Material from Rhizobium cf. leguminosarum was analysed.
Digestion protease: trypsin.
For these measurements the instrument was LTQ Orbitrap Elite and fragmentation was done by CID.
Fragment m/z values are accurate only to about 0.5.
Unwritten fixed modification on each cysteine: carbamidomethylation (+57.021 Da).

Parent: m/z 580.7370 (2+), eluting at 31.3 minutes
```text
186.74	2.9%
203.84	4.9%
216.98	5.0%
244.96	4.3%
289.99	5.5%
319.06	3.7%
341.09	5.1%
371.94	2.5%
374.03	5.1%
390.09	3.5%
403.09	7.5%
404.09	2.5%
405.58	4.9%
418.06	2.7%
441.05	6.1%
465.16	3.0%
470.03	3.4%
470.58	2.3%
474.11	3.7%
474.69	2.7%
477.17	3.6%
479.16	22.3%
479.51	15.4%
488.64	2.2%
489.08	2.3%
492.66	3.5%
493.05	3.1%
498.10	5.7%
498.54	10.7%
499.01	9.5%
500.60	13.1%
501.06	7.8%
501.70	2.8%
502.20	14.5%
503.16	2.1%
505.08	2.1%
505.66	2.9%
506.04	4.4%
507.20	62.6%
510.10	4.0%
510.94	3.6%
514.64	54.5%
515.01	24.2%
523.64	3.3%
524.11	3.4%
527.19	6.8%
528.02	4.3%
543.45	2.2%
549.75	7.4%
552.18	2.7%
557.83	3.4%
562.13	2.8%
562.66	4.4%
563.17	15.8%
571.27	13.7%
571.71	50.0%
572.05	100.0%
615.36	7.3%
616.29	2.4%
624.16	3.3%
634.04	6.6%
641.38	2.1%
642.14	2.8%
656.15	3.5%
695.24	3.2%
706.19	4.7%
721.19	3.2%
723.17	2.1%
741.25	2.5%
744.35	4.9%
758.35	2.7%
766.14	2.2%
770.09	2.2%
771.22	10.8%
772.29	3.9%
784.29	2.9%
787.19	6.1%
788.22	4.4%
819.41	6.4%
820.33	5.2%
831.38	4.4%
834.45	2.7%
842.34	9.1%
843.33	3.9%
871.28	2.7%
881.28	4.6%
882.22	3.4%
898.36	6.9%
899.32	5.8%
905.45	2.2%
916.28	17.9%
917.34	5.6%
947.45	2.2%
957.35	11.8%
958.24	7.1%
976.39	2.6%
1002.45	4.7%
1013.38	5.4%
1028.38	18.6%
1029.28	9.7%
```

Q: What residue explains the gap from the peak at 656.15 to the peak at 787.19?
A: The observed gap, 131.04, agrees with the residue mass of methionine (M), 131.04.

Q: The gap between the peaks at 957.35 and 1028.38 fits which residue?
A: The gap amounts to 71.03; the matching residue is alanine (A) at residue mass 71.04.

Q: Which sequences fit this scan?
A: FPEMEHADAN
Confidence: 99%
Could also be: none

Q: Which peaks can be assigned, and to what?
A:
- prec-18^2, 572.05
- y9^2, 507.20
- b9^2, 514.64
- b8^2, 479.16
- b9, 1028.38
- y8, 916.28
- b8, 957.35
- b6, 771.22
- b9 13C, 1029.28
- b7, 842.34
- b8 13C, 958.24
- y5, 527.19
- y7, 787.19
- y8 13C, 917.34
- y9, 1013.38
- b6 13C, 772.29
- b7 13C, 843.33
- y3, 319.06
- a4, 477.17
- y6, 656.15
- y4, 390.09

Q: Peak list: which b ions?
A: b6, b7, b8 and b9.

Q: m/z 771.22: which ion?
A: Peak m/z 771.22 -> b6: the first 6 residues (FPEMEH), charge 1+.

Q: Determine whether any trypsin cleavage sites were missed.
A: There are none.